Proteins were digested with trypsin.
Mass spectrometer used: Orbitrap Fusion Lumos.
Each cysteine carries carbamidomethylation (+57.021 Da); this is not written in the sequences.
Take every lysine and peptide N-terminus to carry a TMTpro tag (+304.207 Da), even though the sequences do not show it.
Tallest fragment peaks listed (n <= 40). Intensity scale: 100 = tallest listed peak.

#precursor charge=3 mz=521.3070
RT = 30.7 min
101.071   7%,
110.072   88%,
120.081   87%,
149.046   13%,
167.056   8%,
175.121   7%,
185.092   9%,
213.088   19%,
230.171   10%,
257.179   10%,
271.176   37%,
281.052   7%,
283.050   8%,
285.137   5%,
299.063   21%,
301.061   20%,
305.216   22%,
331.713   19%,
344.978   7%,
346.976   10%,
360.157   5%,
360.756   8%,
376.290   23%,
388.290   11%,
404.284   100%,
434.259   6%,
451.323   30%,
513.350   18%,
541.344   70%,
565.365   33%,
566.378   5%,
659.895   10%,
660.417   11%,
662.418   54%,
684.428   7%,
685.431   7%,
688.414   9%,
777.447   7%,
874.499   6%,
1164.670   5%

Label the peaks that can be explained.
110.072  imm. H
120.081  imm. F
185.092  PD-CO internal
213.088  PD internal
271.176  b(2)++
285.137  HF internal
305.216  intact tag
331.713  y(3)++
360.157  FPD internal
376.290  a(1)
404.284  b(1)
451.323  y(1)
513.350  a(2)
541.344  b(2)
565.365  y(2)
660.417  a(3)
662.418  y(3)
688.414  b(3)
777.447  y(4)
874.499  y(5)

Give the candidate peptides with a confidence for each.
VHFPDPNK - almost certain, 99%

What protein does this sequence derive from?
NEDD8-conjugating enzyme UBE2F (Ube2f, Q9CY34), residues 54 to 61; number of other genes with the same peptide: 1.

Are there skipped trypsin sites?
No missed cleavages.

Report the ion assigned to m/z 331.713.
m/z 331.713 is y(3)++: the last 3 residues (PNK), charge 2+.